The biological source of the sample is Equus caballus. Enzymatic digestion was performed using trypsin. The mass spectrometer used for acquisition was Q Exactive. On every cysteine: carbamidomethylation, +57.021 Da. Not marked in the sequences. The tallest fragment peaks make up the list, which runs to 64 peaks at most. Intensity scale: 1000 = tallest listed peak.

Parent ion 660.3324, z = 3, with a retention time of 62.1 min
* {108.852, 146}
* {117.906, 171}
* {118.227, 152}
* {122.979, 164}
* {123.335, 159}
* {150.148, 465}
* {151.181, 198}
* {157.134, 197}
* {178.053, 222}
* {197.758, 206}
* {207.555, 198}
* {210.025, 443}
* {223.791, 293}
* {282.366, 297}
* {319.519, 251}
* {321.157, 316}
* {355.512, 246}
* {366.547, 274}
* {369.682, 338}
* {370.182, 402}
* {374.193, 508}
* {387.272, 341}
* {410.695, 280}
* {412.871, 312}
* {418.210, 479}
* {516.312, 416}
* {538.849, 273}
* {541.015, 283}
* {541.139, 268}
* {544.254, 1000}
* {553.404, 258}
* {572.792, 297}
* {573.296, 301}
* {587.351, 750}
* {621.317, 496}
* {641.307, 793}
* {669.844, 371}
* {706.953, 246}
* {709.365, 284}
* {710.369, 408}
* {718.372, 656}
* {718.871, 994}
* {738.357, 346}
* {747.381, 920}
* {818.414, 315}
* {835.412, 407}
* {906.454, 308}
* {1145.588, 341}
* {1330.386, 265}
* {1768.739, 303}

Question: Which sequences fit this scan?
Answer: ALAQCPPPPAASACAELVR [very strong, 99%]

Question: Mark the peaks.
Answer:
* 387.272 = y3
* 516.312 = y4
* 587.351 = y5
* 747.381 = y6
* 374.193 = y6^2
* 818.414 = y7
* 572.792 = y11^2
* 621.317 = y12^2
* 669.844 = y13^2
* 718.372 = y14^2
* 544.254 = b5
* 641.307 = b6
* 738.357 = b7
* 835.412 = b8
* 709.365 = y14-18^2
* 157.134 = a2
* 710.369 = a7
* 573.296 = y11^2 iso1
* 718.871 = y14^2 iso1

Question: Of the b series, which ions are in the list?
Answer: b5, b6, b7 and b8.

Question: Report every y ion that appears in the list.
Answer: y3, y4, y5, y6, y7, y11, y12, y13 and y14.

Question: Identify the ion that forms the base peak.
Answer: Ion b5 is the peak at m/z 544.254: the first 5 residues (ALAQC), charge 1+.